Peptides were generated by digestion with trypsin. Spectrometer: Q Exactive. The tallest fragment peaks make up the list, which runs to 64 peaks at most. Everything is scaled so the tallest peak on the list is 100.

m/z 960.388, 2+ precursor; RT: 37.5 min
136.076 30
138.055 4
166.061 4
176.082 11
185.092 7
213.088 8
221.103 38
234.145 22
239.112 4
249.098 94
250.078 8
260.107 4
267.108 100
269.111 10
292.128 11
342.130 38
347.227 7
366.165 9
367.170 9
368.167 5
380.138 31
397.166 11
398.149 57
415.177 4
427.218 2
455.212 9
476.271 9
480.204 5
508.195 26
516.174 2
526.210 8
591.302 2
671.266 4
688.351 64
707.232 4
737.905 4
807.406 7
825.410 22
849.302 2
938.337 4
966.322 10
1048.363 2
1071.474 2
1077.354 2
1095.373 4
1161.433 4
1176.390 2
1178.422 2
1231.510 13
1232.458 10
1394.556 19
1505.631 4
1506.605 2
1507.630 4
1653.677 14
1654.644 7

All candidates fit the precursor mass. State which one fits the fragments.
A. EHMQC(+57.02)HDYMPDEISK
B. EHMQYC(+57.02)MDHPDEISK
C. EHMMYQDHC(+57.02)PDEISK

Candidate B. The b and y ions that match come to 11 for A, 15 for B and 8 for C.

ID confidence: 99%
Fragment annotation:
  136.076 immonium Y
  185.092 internal PD-CO
  213.088 internal PD
  234.145 y2
  239.112 a2
  249.098 b2-H2O
  260.107 internal MQ
  267.108 b2
  292.128 internal QY
  342.130 internal PDE
  347.227 y3
  380.138 b3-H2O
  397.166 internal HMQ
  398.149 b3
  455.212 internal PDEI
  476.271 y4
  508.195 b4-H2O
  526.210 b4
  591.302 y5
  671.266 b5-H2O
  688.351 y6
  807.406 y7-H2O
  825.410 y7
  849.302 b6
  1071.474 y9
  1077.354 b8-H2O
  1095.373 b8
  1231.510 y10
  1394.556 y11
  1653.677 y13